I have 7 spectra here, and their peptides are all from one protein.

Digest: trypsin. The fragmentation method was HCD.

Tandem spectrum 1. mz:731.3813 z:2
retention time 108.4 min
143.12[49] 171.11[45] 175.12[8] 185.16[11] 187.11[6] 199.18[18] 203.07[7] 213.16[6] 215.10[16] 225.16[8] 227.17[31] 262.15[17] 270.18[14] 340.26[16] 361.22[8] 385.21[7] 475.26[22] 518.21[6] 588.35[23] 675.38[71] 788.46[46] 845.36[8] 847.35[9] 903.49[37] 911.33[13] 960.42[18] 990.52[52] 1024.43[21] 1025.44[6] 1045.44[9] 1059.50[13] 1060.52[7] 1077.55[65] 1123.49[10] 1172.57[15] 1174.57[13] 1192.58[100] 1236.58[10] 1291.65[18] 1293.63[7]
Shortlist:
1. GLVDSSDLSLNVSR: firm, 99%
Ion assignments: a2 at 143.12, b2 at 171.11, y1 at 175.12, int LV-CO at 185.16, int VS at 187.11, int DS at 203.07, int LV at 213.16, int VD at 215.10, y2 at 262.15, b3 at 270.18, y3 at 361.22, b4 at 385.21, y4 at 475.26, y5 at 588.35, y6 at 675.38, y7 at 788.46, y8 at 903.49, y9 at 990.52, y10-NH3 at 1060.52, y10 at 1077.55, y11-H2O at 1174.57, y11 at 1192.58, y12 at 1291.65
Another precursor seems to contribute: IILVIEDDETM(ox)R, 2+, precursor 731.88. Ions: b2 at 227.17, b3 at 340.26, y7 at 911.33, y8 at 1024.43, y9 at 1123.49, y10 at 1236.58

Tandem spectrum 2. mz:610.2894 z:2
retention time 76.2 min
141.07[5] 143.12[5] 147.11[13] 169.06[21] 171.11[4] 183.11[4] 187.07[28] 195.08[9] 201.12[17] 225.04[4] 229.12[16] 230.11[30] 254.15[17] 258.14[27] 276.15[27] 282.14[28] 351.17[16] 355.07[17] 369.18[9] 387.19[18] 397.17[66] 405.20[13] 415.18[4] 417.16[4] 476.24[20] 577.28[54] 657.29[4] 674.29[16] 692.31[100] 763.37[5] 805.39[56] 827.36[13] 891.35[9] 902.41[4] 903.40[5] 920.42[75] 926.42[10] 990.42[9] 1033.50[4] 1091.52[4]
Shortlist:
1. EGLDLDTAEEK: firm, 99%
Ion assignments: int GL-CO at 143.12, y1 at 147.11, b2-H2O at 169.06, int GL at 171.11, b2 at 187.07, int LD-CO at 201.12, int LD at 229.12, y2-H2O at 258.14, y2 at 276.15, b3-H2O at 282.14, y3-H2O at 387.19, b4-H2O at 397.17, y3 at 405.20, b4 at 415.18, int DTAE at 417.16, y4 at 476.24, y5 at 577.28, y6-H2O at 674.29, y6 at 692.31, y7 at 805.39, y8-H2O at 902.41, y8-NH3 at 903.40, y8 at 920.42, y9 at 1033.50

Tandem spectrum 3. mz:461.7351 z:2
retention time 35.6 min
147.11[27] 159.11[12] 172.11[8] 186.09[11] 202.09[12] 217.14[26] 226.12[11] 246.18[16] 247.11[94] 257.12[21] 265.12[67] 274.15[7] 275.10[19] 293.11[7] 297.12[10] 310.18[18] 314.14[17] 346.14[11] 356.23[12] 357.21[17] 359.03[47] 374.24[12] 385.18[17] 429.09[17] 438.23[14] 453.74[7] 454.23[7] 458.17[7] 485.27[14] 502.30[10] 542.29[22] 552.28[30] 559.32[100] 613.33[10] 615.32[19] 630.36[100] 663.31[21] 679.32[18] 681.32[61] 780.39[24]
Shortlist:
1. EYAGQQVK: firm, 99%
Ion assignments: y1 at 147.11, int GQ at 186.09, y2 at 246.18, int QQ at 257.12, a2 at 265.12, b2-H2O at 275.10, b2 at 293.11, int GQQ at 314.14, b3-H2O at 346.14, y3-H2O at 356.23, y3-NH3 at 357.21, y3 at 374.24, int AGQQ at 385.18, y4-NH3 at 485.27, y4 at 502.30, y5-NH3 at 542.29, y5 at 559.32, y6-NH3 at 613.33, y6 at 630.36
Another precursor seems to contribute: GSVENGAYK, 2+, precursor 462.72. Ions: y2 at 310.18, y4 at 438.23, y5 at 552.28, y6 at 681.32, y7 at 780.39

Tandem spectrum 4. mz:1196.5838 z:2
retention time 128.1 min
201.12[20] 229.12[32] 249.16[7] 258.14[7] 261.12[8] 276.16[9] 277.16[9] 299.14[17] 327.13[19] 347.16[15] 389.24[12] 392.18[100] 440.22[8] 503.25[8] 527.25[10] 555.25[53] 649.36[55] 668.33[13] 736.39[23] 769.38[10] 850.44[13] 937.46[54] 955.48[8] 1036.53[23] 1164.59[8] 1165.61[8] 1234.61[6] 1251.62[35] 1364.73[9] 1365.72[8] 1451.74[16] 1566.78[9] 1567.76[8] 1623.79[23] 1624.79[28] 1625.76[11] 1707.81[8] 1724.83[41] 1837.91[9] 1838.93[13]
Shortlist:
1. DIYYITGDSLSQVSNSPYLEK: firm, 99%
Ion assignments: a2 at 201.12, b2 at 229.12, int IY-CO at 249.16, y2-H2O at 258.14, int PY at 261.12, y2 at 276.16, int IY at 277.16, int YY-CO at 299.14, int YY at 327.13, y3 at 389.24, b3 at 392.18, int IYY at 440.22, int PYLE at 503.25, a4 at 527.25, b4 at 555.25, y5 at 649.36, b5 at 668.33, y6 at 736.39, b6 at 769.38, y7 at 850.44, y8 at 937.46, y9 at 1036.53, y10 at 1164.59, y11-NH3 at 1234.61, y11 at 1251.62, y13 at 1451.74, y14 at 1566.78, y15 at 1623.79, y15 iso1 at 1624.79, y16-NH3 at 1707.81, y16 at 1724.83, y17 at 1837.91

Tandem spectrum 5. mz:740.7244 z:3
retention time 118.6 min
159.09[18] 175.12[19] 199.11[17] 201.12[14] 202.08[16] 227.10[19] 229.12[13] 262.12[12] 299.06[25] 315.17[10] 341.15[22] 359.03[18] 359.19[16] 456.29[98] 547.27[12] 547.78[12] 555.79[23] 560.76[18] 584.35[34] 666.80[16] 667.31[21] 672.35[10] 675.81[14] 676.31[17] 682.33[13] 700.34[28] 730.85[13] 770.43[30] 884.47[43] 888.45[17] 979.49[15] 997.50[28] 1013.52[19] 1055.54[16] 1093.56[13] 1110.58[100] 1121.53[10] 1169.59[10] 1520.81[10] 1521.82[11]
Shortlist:
1. FNSLTHPSLLPENWQPAIR: firm, 99%
Ion assignments: imm W at 159.09, y1 at 175.12, int PE-CO at 199.11, int SL at 201.12, int NS at 202.08, int PE at 227.10, b2 at 262.12, int NSL at 315.17, int PEN at 341.15, y4 at 456.29, y9-NH3++ at 547.27, y9-NH3++ iso1 at 547.78, y9++ at 555.79, y5 at 584.35, a6 at 672.35, b6-H2O at 682.33, b6 at 700.34, y6 at 770.43, y7 at 884.47, b9-H2O at 979.49, b9 at 997.50, y8 at 1013.52, b10-NH3 at 1093.56, b10 at 1110.58, y13 at 1520.81, y13 iso1 at 1521.82

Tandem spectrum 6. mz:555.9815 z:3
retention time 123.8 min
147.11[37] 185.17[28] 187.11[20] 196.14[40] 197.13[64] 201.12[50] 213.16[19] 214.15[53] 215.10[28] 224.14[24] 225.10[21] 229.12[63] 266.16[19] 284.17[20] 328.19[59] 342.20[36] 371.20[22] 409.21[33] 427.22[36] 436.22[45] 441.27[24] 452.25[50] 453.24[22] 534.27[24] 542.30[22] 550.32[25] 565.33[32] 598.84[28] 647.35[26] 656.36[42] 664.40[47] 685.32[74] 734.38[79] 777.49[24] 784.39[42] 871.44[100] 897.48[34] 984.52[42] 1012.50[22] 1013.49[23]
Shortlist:
1. QLLDIVIHSLYSHK: firm, 99%
Ion assignments: y1 at 147.11, int IV-CO at 185.17, int SL at 201.12, int IV at 213.16, a2 at 214.15, b2-H2O at 224.14, int HS at 225.10, int LD at 229.12, y2-H2O at 266.16, y2 at 284.17, int DIV at 328.19, int LLD at 342.20, y3 at 371.20, y7-H2O++ at 427.22, y7++ at 436.22, int LDIV at 441.27, b4-H2O at 452.25, y4 at 534.27, y9++ at 542.30, b5-H2O at 565.33, y10++ at 598.84, y5 at 647.35, y11++ at 656.36, b6-H2O at 664.40, y6 at 734.38, b7-H2O at 777.49, y7 at 871.44, y8 at 984.52

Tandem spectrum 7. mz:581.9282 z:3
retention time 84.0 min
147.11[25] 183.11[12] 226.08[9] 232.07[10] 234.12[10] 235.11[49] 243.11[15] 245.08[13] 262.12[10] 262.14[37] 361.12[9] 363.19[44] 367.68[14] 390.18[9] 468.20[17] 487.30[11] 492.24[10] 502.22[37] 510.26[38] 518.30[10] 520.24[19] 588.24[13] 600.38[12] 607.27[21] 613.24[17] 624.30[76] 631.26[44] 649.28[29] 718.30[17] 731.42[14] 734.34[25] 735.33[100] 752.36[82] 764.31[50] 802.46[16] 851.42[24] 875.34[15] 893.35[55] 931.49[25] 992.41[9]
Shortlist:
1. DFKEEDEVQNFTDK: firm, 99%
Ion assignments: y1 at 147.11, int NF-CO at 234.12, a2 at 235.11, int QN at 243.11, int ED at 245.08, int NF at 262.12, y2 at 262.14, y3 at 363.19, y6-H2O++ at 367.68, int QNF at 390.18, y4-H2O at 492.24, b4-H2O at 502.22, y4 at 510.26, b4 at 520.24, y5-NH3 at 607.27, y5 at 624.30, b5 at 649.28, y6-H2O at 734.34, y6-NH3 at 735.33, y6 at 752.36, b6 at 764.31, y7 at 851.42, b7-H2O at 875.34, b7 at 893.35, b8 at 992.41

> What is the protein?
Chaperone protein HtpG (htpG, P61184, Bdellovibrio bacteriovorus).

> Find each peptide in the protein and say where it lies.
QLLDIVIHSLYSHK (14-27), FNSLTHPSLLPENWQPAIR (47-65), DFKEEDEVQNFTDK (179-192), GLVDSSDLSLNVSR (317-330), DIYYITGDSLSQVSNSPYLEK (420-440), EGLDLDTAEEK (477-487), EYAGQQVK (553-560).

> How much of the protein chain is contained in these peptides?
Coverage = 101/625 residues = 16%.